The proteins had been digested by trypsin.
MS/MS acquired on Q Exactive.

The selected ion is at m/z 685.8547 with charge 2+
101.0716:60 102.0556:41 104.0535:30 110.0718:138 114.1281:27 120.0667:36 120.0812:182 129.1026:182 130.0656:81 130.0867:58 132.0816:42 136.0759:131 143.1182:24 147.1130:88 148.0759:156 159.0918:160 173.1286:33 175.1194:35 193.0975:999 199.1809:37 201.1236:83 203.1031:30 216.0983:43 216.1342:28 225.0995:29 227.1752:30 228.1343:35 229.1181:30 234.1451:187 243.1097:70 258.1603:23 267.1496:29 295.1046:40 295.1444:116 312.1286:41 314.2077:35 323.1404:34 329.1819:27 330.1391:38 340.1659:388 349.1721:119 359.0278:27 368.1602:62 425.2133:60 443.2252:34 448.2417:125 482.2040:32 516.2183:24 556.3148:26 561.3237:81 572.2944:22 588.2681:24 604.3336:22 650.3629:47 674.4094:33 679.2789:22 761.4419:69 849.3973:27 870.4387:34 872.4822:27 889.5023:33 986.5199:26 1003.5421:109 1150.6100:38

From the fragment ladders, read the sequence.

For the precursor at m/z 685.8547 in charge state 2+, the neutral mass is 1369.695 Da.

y series | from C-terminus | start H2O + H+ (19.018):
y1 147.1130: +128.0952 = K
y2 234.1451: +87.0321 = S
y3 349.1721: +115.0270 = D
y4 448.2417: +99.0696 = V
y5 561.3237: +113.0820 = L/I
y6 674.4094: +113.0857 = L/I
y7 761.4419: +87.0325 = S
y8 889.5023: +128.0604 = Q
y9 1003.5421: +114.0398 = N
y10 1150.6100: +147.0679 = F
Delta mass, final y ion to intact peptide (MH+): 220.09 = Y with the terminal +57.02

Take a proton (1.007) as the start and read the b series from the N-terminus:
b ion 368.1602: +367.1529 = an unread stretch
b ion 482.2040: +114.0438 = N

[Carbamidomethyl]-YFNQSLIVDSK is the matched peptide, and its calculated mass is 1369.688 Da. The steps do not tell L from I, so the letters chosen there are not shown by the ladders.

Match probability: 90%
Fragment annotation: 101.0716 is Imm-Q | 120.0812 is Imm-F | 129.1026 is y1-H2O | 130.0867 is y1-NH3 | 136.0759 is Imm-Y | 147.1130 is y1 | 173.1286 is internal SL-CO | 193.0975 is a1 | 199.1809 is internal LI-CO | 201.1236 is internal SL | 216.0983 is internal QS | 216.1342 is y2-H2O | 227.1752 is internal LI | 234.1451 is y2 | 243.1097 is internal NQ | 312.1286 is internal NQS-H2O | 314.2077 is internal SLI | 329.1819 is internal QSL | 330.1391 is internal NQS | 340.1659 is a2 | 349.1721 is y3 | 368.1602 is b2 | 443.2252 is internal NQSL | 448.2417 is y4 | 482.2040 is b3 | 561.3237 is y5 | 674.4094 is y6 | 679.2789 is b5-H2O | 761.4419 is y7 | 889.5023 is y8 | 986.5199 is y9-NH3 | 1003.5421 is y9 | 1150.6100 is y10